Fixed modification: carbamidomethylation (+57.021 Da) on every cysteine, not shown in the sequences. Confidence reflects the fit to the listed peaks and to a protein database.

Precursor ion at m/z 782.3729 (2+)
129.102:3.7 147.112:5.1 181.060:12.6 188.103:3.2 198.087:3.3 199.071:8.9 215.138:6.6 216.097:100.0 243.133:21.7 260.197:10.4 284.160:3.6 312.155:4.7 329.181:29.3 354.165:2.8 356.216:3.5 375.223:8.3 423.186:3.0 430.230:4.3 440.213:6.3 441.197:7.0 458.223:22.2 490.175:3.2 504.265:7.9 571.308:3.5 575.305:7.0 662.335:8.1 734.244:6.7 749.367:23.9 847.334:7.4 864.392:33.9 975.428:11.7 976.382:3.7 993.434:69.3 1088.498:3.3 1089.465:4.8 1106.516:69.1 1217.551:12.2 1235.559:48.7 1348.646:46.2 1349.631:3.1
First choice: SQLEIEDSSAEDLK (prob. 99%)
PTMs: none | Molecular formula: C64H106N16O29 | Error: +0.1 ppm | Explained intensity: 92% | Bonds covered: 12 of 13 | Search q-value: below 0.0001 | Species: Sordaria macrospora | Peptide ends: one end was not made by the enzyme | Order not shown by the fragments: S1-Q2
Explained peaks: y1-H2O = 129.10, y1 = 147.11, a2 = 188.10, b2-H2O = 198.09, b2-NH3 = 199.07, internal LE-CO = 215.14, b2 = 216.10, internal LE = 243.13, y2 = 260.20, b3-NH3 = 312.16, b3 = 329.18, internal LEI = 356.22, y3 = 375.22, a4 = 430.23, b4-H2O = 440.21, b4-NH3 = 441.20, b4 = 458.22, y4 = 504.27, b5 = 571.31, y5 = 575.31, y6 = 662.34, y7 = 749.37, y8 = 864.39, y9-H2O = 975.43, y9 = 993.43, y10-H2O = 1088.50, y10 = 1106.52, y11-H2O = 1217.55, y11 = 1235.56, y12 = 1348.65

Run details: In terms of species, the sample is from Sordaria macrospora. Sample conditions: strain: R19027 (wild type); genotype: wild type; genome: PRJNA391581; material: mycelium; time: 7 days; medium: BMM liquid medium; method: trypsin digestion, pH 8. The protease here was trypsin.